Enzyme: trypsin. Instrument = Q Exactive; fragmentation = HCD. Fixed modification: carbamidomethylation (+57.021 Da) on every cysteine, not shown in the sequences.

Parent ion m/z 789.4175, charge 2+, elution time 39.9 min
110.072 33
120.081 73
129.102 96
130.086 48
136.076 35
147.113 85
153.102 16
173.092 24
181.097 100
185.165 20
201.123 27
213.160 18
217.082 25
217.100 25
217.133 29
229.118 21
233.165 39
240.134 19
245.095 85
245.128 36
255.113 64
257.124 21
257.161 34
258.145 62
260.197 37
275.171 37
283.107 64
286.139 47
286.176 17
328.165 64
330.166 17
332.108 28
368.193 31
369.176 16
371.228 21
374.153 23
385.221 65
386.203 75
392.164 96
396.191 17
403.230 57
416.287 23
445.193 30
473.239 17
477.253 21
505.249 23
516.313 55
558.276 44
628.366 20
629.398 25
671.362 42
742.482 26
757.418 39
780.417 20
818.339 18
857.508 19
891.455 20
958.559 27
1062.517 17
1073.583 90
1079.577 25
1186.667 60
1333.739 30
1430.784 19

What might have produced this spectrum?
  M(+15.99)PFIDTDLLIQQK, very high, 99%

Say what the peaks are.
181.097 -> b2-CH4SO, 392.164 -> b3, 129.102 -> y1-H2O, 1073.583 -> y9, 245.095 -> b2, 147.113 -> y1, 386.203 -> y3-NH3, 120.081 -> imm(F), 385.221 -> y3-H2O, 328.165 -> b3-CH4SO, 258.145 -> y2-NH3, 1186.667 -> y10, 403.230 -> y3, 516.313 -> y4, 130.086 -> y1-NH3, 757.418 -> p-CH4SO++, 275.171 -> y2, 245.128 -> int PF, 257.161 -> y2-H2O, 1333.739 -> y11, 445.193 -> int IDTD, 217.133 -> int PF-CO, 332.108 -> int DTD, 958.559 -> y8, 201.123 -> int ID-CO, 742.482 -> y6, 629.398 -> y5, 217.100 -> a2, 217.082 -> int DT, 374.153 -> b3-H2O, 505.249 -> b4, 229.118 -> int ID, 477.253 -> a4, 257.124 -> int QQ, 780.417 -> p-H2O++, 1430.784 -> y12, 857.508 -> y7, 818.339 -> b7-H2O, 473.239 -> int PFID, 330.166 -> int IDT, 1062.517 -> b9

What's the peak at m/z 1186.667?
m/z 1186.667: y10, the last 10 residues (IDTDLLIQQK), charge 1+.

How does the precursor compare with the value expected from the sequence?
+2.1 ppm, based on a calculated m/z of 789.4158.

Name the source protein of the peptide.
Shikimate kinase (aroK, A3DI60, Acetivibrio thermocellus), residues 29 to 41.